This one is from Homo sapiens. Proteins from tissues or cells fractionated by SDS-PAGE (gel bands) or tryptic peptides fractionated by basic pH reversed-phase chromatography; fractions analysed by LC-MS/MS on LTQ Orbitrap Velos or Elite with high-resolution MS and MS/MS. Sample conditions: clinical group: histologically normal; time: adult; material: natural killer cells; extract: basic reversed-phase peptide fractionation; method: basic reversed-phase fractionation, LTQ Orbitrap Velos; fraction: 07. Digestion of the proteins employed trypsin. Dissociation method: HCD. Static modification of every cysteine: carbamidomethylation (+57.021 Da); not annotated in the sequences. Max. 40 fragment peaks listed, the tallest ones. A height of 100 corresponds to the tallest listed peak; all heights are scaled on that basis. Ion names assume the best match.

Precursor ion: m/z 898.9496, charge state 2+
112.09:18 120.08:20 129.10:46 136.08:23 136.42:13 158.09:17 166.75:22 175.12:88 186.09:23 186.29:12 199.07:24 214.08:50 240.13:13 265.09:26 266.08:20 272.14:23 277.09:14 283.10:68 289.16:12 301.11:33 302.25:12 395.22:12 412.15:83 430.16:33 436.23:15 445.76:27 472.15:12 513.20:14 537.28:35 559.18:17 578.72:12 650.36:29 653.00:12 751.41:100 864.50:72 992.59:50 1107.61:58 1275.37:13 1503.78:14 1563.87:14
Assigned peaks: 751.41 = y6, 175.12 = y1, 864.50 = y7, 1107.61 = y9, 992.59 = y8, 537.28 = y4, 650.36 = y5, 272.14 = y2-NH3, 120.08 = F immonium, 112.09 = R-NH3 immonium, 559.18 = b5-H2O, 158.09 = y1-NH3, 436.23 = y3, 289.16 = y2
Assignment: [Carbamyl]-N[Deamidated]ASEMIDKLTLTFNR
Certainty: 95%
Alternative assignments: -
Mods: carbamylation on the N-terminus and deamidation on N1 | Monoisotopic mass: 1795.8774 Da | Precursor error: +4.0 ppm | Explained intensity: 46% | Bond coverage: 9 of 14 | Protein's organism: Homo sapiens | Precursor neutral mass: 1795.885 Da | Order taken from the database: N1-I6